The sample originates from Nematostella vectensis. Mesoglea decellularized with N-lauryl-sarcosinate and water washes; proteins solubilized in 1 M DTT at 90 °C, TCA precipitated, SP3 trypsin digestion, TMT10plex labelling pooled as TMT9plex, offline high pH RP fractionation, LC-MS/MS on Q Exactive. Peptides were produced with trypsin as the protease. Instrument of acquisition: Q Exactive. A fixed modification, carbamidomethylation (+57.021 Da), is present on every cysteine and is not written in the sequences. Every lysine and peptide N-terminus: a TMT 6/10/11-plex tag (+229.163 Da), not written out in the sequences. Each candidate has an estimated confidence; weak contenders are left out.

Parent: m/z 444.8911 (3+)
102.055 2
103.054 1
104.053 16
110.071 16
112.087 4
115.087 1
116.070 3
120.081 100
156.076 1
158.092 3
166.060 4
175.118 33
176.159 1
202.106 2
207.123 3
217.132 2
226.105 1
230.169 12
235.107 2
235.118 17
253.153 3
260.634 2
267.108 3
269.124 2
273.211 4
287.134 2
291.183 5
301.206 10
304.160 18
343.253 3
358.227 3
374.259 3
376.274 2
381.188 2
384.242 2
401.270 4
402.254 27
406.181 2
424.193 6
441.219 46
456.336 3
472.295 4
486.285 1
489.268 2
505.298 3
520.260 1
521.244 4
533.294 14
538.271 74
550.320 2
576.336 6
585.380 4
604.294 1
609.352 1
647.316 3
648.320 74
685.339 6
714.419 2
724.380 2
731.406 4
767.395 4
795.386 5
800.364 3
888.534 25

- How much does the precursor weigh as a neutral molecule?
  Evaluating 3 × (m/z − 1.00728) gives 1331.651 Da.

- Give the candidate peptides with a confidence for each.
  - ATMDFPHER, secure

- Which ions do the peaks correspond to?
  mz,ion
120.081,imm(F)
648.320,b4
538.271,y4
441.219,y3
175.118,y1
402.254,b2
304.160,y2
235.118,internal-PH
104.053,imm(M)
110.071,imm(H)
533.294,b3
230.169,whole tag
301.206,b1
424.193,y3-17
685.339,y5
795.386,b5
112.087,imm(R-17)
521.244,y4-17
273.211,a1
767.395,a5
267.108,internal-HE
158.092,y1-17
505.298,a3
800.364,y6
374.259,a2
207.123,internal-PH-28
384.242,b2-18
287.134,y2-17
260.634,y4-18^2+
102.055,imm(E)
520.260,y4-18

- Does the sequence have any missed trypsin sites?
  No missed sites.

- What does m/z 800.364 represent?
  That peak, m/z 800.364, is y6: the last 6 residues (DFPHER), charge 1+.

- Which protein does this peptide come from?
  Uncharacterized protein (NEMVEDRAFT_v1g220731, A7T141), residues 235 to 243.

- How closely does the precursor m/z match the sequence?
  The computed m/z is 444.8904; the error is therefore +1.5 ppm.